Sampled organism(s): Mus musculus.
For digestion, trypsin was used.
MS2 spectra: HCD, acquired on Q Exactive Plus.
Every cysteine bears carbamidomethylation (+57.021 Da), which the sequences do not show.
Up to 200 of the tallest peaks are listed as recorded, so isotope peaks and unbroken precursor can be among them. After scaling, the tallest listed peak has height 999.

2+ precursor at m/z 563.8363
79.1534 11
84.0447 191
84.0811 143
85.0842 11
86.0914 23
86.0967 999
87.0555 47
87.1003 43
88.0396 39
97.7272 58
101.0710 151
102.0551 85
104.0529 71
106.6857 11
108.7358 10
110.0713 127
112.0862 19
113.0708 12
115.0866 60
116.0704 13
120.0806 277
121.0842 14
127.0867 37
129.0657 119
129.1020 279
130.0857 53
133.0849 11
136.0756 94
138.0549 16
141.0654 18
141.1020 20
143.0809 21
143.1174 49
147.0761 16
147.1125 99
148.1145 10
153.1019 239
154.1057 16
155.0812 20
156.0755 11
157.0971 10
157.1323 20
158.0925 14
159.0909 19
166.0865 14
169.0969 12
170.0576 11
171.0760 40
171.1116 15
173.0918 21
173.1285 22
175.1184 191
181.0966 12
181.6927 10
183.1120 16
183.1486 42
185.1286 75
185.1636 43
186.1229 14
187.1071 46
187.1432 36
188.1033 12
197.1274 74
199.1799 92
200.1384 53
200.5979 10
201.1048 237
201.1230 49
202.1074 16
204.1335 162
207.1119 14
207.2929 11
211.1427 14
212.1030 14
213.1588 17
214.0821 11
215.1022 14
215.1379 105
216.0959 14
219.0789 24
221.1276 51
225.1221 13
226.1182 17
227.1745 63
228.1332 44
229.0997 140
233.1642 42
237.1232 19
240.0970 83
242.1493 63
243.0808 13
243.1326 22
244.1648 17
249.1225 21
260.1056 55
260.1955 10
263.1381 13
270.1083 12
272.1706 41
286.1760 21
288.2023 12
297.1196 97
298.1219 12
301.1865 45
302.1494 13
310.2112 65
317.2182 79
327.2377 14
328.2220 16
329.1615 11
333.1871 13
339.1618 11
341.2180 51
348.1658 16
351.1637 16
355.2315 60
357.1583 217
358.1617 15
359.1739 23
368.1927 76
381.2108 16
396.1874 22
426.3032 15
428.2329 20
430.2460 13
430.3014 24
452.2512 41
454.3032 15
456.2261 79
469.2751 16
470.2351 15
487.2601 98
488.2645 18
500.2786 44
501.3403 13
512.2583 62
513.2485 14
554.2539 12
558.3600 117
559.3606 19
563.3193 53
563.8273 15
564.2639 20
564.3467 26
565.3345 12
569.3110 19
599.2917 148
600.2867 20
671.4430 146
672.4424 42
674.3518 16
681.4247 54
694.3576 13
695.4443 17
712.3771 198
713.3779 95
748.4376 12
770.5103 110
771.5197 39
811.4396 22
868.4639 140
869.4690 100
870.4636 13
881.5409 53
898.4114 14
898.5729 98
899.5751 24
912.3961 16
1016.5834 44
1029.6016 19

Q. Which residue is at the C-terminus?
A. It is lysine (K).

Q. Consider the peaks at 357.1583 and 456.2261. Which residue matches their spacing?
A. Taking the difference yields 99.0678, in agreement with valine (V), residue mass 99.0684.

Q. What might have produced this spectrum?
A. PMQVIGALIGK
Confidence: 0.99

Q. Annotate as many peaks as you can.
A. 84.04 immonium Q-NH3, 84.08 immonium K-NH3, 85.08 immonium K-NH3 M+1, 86.10 immonium L/I, 87.10 immonium L/I M+1, 101.07 immonium Q, 104.05 immonium M, 129.10 y1-H2O, 130.09 y1-NH3, 147.11 y1, 148.11 y1 M+1, 186.12 y2-H2O, 187.11 y2-NH3, 201.10 a2, 202.11 a2 M+1, 204.13 y2, 229.10 b2, 242.15 internal-IGA, 317.22 y3, 329.16 a3, 341.22 internal-QVI, 355.23 internal-IGAL, 357.16 b3, 358.16 b3 M+1, 359.17 internal-MQV, 428.23 a4, 430.30 y4, 456.23 b4, 501.34 y5, 558.36 y6, 559.36 y6 M+1, 569.31 b5, 671.44 y7, 672.44 y7 M+1, 770.51 y8, 771.52 y8 M+1, 881.54 y9-NH3, 898.57 y9, 899.58 y9 M+1, 1029.60 y10